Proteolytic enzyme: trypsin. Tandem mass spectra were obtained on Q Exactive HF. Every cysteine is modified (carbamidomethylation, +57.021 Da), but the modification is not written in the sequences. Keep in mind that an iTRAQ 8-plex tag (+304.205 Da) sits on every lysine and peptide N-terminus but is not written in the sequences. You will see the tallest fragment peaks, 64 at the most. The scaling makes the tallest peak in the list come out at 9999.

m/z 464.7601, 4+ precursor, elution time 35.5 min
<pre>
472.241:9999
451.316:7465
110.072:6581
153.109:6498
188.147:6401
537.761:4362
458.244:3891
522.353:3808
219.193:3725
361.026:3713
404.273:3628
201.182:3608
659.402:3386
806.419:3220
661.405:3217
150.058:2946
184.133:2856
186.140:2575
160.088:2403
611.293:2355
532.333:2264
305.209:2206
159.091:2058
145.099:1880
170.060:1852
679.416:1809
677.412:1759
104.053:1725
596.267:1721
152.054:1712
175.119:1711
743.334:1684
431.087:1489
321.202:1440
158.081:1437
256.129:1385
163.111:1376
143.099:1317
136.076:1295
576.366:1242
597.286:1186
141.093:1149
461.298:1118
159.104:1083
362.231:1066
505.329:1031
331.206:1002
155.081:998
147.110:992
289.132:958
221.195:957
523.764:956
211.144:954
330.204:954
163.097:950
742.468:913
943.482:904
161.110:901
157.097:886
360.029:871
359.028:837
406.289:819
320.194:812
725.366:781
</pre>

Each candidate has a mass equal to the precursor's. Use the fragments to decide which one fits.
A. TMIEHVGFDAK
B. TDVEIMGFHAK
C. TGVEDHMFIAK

C, which is TGVEDHMFIAK. Compare the matched b and y ions: 2 for A, 3 for B and 7 for C.

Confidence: 98%
Peak assignments: y1 = 451.316, y2 = 522.353, b5 = 806.419, b6 = 943.482, b6²⁺ = 472.241, b7²⁺ = 537.761, b8²⁺ = 611.293, y2-NH3 = 505.329, immonium M = 104.053, immonium H = 110.072, tag ion = 305.209